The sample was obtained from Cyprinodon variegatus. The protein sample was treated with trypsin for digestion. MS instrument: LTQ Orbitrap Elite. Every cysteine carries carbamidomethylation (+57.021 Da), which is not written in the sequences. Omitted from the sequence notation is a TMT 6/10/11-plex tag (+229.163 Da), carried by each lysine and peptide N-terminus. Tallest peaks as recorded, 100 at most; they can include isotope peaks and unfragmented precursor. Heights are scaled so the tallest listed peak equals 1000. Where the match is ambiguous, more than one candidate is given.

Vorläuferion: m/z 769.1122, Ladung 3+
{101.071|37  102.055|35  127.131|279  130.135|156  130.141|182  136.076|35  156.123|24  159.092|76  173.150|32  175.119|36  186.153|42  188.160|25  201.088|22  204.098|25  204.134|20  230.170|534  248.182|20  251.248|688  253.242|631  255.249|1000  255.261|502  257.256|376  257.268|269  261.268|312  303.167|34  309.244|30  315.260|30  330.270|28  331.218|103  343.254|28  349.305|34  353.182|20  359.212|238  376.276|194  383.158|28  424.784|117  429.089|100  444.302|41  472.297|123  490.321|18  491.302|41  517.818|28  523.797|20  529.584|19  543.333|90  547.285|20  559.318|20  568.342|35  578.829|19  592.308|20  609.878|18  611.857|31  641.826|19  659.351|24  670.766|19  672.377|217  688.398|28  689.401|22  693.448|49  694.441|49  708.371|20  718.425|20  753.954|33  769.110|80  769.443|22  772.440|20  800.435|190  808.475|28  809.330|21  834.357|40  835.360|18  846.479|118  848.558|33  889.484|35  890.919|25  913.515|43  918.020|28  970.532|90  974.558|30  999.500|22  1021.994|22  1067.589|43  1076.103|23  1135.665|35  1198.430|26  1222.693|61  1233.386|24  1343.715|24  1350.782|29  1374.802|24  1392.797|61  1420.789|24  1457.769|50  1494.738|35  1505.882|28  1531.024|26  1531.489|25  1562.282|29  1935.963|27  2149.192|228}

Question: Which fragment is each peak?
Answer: intact tag = 230.170 | reporter = 127.131 | b1 = 359.212 | b4 = 672.377 | y1 = 376.276 | b5 = 800.435 | reporter = 130.141 | reporter = 130.135 | b2 = 472.297 | y3 2+ = 424.784 | a1 = 331.218 | b7 = 970.532 | b3 = 543.333 | precursor 3+ = 769.110 | y9 = 1392.797 | y7 = 1222.693 | b12 = 1457.769 | b6 = 913.515 | a2 = 444.302 | y2 = 491.302 | imm Q = 101.071 | y6 = 1135.665 | imm E = 102.055 | y6 2+ = 568.342 | y3 = 848.558 | y7 2+ = 611.857 | y5 2+ = 517.818 | y10 = 1505.882 | y11-H2O 2+ = 808.475 | y9-NH3 2+ = 688.398 | ADKD internal = 659.351 | y9-H2O = 1374.802 | precursor 3+ iso1 = 769.443 | a5 = 772.440

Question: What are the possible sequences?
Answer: ELAEQLGLSTADKDK - 99%

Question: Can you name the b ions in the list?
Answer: b1, b2, b3, b4, b5, b6, b7 and b12.

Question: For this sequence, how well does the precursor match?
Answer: Since the calculated m/z is 769.1121, the error works out to +0.1 ppm.

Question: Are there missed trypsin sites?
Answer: The enzyme failed to cut after K13, giving a count of 1.

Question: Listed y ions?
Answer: y1, y2, y3, y5, y6, y7, y9 and y10.